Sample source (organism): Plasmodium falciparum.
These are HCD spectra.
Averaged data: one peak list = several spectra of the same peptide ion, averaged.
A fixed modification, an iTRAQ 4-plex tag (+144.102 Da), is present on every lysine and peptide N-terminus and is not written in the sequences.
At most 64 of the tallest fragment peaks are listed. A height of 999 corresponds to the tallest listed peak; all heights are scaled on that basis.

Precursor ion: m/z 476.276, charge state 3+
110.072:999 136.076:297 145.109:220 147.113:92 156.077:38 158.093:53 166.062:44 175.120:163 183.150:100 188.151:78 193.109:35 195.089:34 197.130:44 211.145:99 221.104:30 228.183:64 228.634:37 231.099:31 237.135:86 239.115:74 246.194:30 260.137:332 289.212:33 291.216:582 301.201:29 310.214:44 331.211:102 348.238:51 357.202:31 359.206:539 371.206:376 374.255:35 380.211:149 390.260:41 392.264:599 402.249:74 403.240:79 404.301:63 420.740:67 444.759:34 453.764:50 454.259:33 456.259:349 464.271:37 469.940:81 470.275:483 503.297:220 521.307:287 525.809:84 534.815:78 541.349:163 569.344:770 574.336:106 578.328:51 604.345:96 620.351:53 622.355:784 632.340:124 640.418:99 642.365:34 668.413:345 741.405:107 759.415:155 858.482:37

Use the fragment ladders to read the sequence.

The precursor is at m/z 476.276, its charge is 3+, and its neutral mass is 1425.806 Da.

The y-ion series, read from the C-terminus, with a start of 19.018 (water plus a proton):
y1 291.216: +272.198 = K(+144.10)
y2 392.264: +101.048 = T
y3 521.307: +129.043 = E
y4 622.355: +101.048 = T
y5 759.415: +137.060 = H
y6 858.482: +99.067 = V
Whole peptide (MH+) minus the last y ion: 568.33 = an unread stretch

b ions: N-terminus first, starting mass one proton (1.007):
b1 260.137: +259.130 = D with the terminal +144.10
b2 359.206: +99.069 = V
b3 456.259: +97.053 = P
b4 569.344: +113.085 = L/I
b5 668.413: +99.069 = V

Matched peptide: DVPIVHTETK. Calculated mass: 1425.807 Da. The steps do not tell L from I, so the letters chosen there are not shown by the ladders.

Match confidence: confident, 99%
Labelled peaks: imm H 110.072, whole tag 145.109, internal PI-CO 183.150, internal VP 197.130, internal PI 211.145, internal HT-H2O 221.104, internal TE 231.099, internal VH 237.135, internal HT 239.115, b_1 260.137, y_1 291.216, internal VPI 310.214, a_2 331.211, b_2 359.206, y_5-H2O++ 371.206, y_2-H2O 374.255, y_5++ 380.211, y_2 392.264, b_6++ 403.240, y_6-H2O++ 420.740, b_7-H2O++ 444.759, b_7++ 453.764, b_7++ M+1 454.259, b_3 456.259, precursor-H2O+++ 470.275, y_3-H2O 503.297, y_3 521.307, y_8-H2O++ 525.809, y_8++ 534.815, a_4 541.349, b_4 569.344, y_4-H2O 604.345, y_4 622.355, a_5 640.418, b_5 668.413, y_5-H2O 741.405, y_5 759.415, y_6 858.482